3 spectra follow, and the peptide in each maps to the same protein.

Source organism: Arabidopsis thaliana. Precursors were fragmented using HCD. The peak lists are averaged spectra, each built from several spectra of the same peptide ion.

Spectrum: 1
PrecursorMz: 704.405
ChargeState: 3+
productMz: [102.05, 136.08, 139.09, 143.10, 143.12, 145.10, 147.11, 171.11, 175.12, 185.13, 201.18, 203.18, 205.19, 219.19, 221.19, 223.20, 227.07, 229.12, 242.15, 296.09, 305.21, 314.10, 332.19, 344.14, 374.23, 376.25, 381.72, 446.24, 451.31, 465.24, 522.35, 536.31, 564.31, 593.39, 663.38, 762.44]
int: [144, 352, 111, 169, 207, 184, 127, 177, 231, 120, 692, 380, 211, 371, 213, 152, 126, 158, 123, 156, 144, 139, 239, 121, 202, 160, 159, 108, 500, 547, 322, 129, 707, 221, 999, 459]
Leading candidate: (+304.21)-C(+57.02)VVVEDSAIGLAAAK(+304.21) 0.99
Assigned peaks: 663.38 [b3], 564.31 [b2], 465.24 [b1], 451.31 [y1], 762.44 [b4], 522.35 [y2], 593.39 [y3], 143.12 [int IG-CO], 171.11 [int IG], 229.12 [int VE], 305.21 [tag ion], 102.05 [imm(E)], 536.31 [a2], 242.15 [int AIG], 344.14 [int VED], 185.13 [int AI]

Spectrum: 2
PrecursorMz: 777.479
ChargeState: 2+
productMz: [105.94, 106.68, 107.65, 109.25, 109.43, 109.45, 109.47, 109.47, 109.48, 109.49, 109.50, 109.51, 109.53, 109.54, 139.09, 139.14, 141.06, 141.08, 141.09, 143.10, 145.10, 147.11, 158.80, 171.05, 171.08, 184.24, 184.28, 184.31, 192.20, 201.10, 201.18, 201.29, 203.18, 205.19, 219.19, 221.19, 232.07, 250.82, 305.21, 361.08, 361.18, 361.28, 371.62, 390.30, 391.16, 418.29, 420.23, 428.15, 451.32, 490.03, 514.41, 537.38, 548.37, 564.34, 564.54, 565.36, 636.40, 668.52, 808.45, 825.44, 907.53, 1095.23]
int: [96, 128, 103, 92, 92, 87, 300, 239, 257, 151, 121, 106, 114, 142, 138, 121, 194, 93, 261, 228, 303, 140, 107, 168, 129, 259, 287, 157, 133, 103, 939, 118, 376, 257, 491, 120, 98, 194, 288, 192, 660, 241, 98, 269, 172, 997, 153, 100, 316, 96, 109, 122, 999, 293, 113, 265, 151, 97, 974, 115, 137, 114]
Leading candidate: (+304.21)-IFAGDVVPK(+304.21) 0.99
Assigned peaks: 548.37 [y2], 418.29 [b1], 808.45 [b5], 451.32 [y1], 305.21 [tag ion], 390.30 [a1], 391.16 [int FAGD], 636.40 [b3]

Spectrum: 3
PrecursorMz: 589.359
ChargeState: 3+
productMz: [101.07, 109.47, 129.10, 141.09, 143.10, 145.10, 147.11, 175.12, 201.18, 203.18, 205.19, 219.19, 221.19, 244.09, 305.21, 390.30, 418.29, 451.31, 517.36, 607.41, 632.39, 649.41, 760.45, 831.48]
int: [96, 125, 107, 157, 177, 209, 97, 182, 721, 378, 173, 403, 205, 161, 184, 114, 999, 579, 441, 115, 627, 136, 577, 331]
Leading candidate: (+304.21)-LVDQALTNGVK(+304.21) 0.99
Assigned peaks: 418.29 [b1], 632.39 [b3], 451.31 [y1], 760.45 [b4], 517.36 [b2], 831.48 [b5], 305.21 [tag ion], 244.09 [int DQ], 607.41 [y3], 390.30 [a1], 101.07 [imm(Q)]

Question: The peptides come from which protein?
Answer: CBBY-like protein (CBBY, Q94K71).

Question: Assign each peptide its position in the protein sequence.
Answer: LVDQALTNGVK (183-193), IFAGDVVPK (223-231), CVVVEDSAIGLAAAK (253-267).

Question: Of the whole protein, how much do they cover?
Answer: The peptides cover 35 of the 319 residues, i.e. 11%.